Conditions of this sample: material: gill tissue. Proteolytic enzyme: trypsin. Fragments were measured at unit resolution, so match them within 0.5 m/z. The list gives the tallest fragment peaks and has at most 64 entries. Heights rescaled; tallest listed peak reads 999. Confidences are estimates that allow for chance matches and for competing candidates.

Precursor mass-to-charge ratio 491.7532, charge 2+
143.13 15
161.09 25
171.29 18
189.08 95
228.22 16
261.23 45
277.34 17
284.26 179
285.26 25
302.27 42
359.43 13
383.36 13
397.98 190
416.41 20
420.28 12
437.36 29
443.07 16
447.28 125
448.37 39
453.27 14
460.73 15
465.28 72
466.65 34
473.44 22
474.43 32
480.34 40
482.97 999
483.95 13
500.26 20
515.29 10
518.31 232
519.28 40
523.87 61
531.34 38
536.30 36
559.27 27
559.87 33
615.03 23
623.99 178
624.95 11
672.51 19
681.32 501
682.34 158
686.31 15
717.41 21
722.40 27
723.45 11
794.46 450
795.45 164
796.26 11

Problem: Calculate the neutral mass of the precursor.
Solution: Subtract 1.00728 from the m/z and multiply the result by 2: 981.492 Da.

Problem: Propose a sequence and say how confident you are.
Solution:
1. STLYAWGGK (prob. 99%)

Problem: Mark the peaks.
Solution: 161.09 is a2, 189.08 is b2, 261.23 is y3, 284.26 is b3-H2O, 302.27 is b3, 397.98 is y7++, 437.36 is a4, 447.28 is y4, 465.28 is b4, 482.97 is precursor-H2O++, 500.26 is y5-H2O, 518.31 is y5, 519.28 is y5 M+1, 536.30 is b5, 681.32 is y6, 682.34 is y6 M+1, 722.40 is b6, 723.45 is b6 M+1, 794.46 is y7, 795.45 is y7 M+1

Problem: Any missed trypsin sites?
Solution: There are none.

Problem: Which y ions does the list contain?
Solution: y3, y4, y5, y6 and y7.